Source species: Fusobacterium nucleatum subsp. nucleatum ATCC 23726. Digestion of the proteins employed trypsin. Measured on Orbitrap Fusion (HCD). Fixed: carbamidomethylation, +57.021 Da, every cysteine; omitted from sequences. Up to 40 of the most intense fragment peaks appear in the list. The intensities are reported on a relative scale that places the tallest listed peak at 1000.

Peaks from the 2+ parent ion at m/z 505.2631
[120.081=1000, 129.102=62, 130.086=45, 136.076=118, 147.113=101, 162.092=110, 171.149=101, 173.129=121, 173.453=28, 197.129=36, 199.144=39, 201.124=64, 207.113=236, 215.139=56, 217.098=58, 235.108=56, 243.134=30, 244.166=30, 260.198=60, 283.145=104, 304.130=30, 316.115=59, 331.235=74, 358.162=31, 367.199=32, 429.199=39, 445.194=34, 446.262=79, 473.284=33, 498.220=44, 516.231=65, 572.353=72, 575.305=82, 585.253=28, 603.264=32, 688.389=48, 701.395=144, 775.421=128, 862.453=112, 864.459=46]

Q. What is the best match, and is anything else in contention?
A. FSSLEDAIK
Posterior probability: 99%
Alternative assignments: none in contention

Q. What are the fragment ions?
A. 147.113 y1 | 260.198 y2 | 331.235 y3 | 446.262 y4 | 575.305 y5 | 688.389 y6 | 775.421 y7 | 862.453 y8 | 235.108 b2 | 129.102 y1-H2O | 130.086 y1-NH3 | 217.098 b2-H2O | 304.130 b3-H2O | 207.113 a2 | 173.129 int SL-CO | 201.124 int SL | 215.139 int LE-CO | 243.134 int LE | 316.115 int EDA | 358.162 int LED | 429.199 int LEDA | 445.194 int SLED | 120.081 imm F

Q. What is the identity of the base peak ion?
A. mz=120.081; ion=imm F; description=the immonium ion of phenylalanine